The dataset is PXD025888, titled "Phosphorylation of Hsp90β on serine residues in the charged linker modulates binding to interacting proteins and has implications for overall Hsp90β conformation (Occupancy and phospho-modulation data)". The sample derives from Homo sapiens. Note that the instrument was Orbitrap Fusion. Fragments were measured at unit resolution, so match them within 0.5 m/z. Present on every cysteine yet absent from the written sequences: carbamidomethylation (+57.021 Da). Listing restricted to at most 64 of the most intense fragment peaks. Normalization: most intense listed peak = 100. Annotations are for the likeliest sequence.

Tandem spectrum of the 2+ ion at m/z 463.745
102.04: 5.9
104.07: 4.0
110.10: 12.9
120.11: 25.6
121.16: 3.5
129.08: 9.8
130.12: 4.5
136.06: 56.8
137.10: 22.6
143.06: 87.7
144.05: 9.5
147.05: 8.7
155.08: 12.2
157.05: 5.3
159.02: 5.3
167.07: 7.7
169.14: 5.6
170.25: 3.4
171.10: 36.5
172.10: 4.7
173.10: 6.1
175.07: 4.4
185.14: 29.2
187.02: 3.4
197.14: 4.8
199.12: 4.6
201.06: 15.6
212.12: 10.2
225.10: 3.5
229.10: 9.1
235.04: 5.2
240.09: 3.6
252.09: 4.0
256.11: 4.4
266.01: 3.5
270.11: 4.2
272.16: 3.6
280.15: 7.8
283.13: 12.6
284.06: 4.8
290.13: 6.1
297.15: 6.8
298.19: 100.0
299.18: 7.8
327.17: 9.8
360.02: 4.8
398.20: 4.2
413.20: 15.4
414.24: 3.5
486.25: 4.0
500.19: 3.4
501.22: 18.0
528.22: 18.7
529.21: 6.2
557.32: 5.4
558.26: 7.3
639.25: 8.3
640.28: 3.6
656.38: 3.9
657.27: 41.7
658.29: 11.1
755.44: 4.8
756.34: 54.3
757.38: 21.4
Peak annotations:
y(1)+	185.14
y(2)+	298.19
y(3)+	413.20
y(4)+	528.22
y(5)+	657.27
y(6)+	756.34
b(2)+	171.10
b(3)+	270.11
y(1)-H2O+	167.07
y(2)-H2O+	280.15
y(5)-H2O+	639.25
b(3)-H2O+	252.09
a(2)+	143.06
a(5)+	486.25
y(3)+ M+1	414.24
y(4)+ M+1	529.21
y(5)+ M+1	658.29
y(6)+ M+1	757.38
Putative peptide: AVVEDDLR[Label:13C(6)15N(4)]
Posterior probability: 0.99
Also possible: n/a
Modifications: a heavy SILAC label on R8; Elemental formula: C32[13C]6H65N7[15N]4O15; Share of listed intensity explained: 54%; Cleavages seen: 6 of 7; Protein match: Arf-GAP with GTPase, ANK repeat and PH domain-containing protein 3 (AGAP3, Q96P47)